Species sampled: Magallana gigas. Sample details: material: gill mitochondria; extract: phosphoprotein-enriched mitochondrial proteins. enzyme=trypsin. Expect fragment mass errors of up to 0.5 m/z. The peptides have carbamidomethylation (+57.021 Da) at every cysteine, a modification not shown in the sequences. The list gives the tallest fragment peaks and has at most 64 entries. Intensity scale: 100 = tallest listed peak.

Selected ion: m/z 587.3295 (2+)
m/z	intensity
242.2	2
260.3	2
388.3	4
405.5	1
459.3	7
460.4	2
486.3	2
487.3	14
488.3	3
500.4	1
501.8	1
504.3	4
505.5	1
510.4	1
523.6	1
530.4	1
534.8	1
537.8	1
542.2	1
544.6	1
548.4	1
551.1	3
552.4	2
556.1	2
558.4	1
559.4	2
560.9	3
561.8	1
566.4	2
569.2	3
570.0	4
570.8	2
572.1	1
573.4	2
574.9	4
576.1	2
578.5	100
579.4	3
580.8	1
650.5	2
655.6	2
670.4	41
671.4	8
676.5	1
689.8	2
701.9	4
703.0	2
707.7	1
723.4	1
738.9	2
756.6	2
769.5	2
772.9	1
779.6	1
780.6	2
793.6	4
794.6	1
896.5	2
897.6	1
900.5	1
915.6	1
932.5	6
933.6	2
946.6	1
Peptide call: QIYVPTPDIK
Estimated confidence: 0.99
Other contenders: none close
Mods: none; Molecular formula: C55H88N12O16; Error: +0.3 ppm; Explained intensity: 64%; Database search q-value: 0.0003; Observed mass: 1172.644 Da; Order not shown by the fragments: Q1-I2, Y3-V4, P5-K10
Annotation:
242.2	2	none
260.3	2	none
388.3	4	b3-NH3
405.5	1	none
459.3	7	none
460.4	2	none
486.3	2	none
487.3	14	b4-NH3
488.3	3	b4-NH3 M+1
500.4	1	none
501.8	1	none
504.3	4	b4
505.5	1	b4 M+1
510.4	1	none
523.6	1	none
530.4	1	none
534.8	1	none
537.8	1	none
542.2	1	none
544.6	1	none
548.4	1	none
551.1	3	none
552.4	2	none
556.1	2	none
558.4	1	none
559.4	2	none
560.9	3	none
561.8	1	none
566.4	2	none
569.2	3	none
570.0	4	none
570.8	2	none
572.1	1	none
573.4	2	none
574.9	4	none
576.1	2	none
578.5	100	precursor-H2O 2+
579.4	3	none
580.8	1	none
650.5	2	none
655.6	2	none
670.4	41	y6
671.4	8	y6 M+1
676.5	1	none
689.8	2	none
701.9	4	none
703.0	2	none
707.7	1	none
723.4	1	none
738.9	2	none
756.6	2	none
769.5	2	none
772.9	1	none
779.6	1	none
780.6	2	none
793.6	4	none
794.6	1	none
896.5	2	none
897.6	1	none
900.5	1	none
915.6	1	none
932.5	6	y8
933.6	2	y8 M+1
946.6	1	none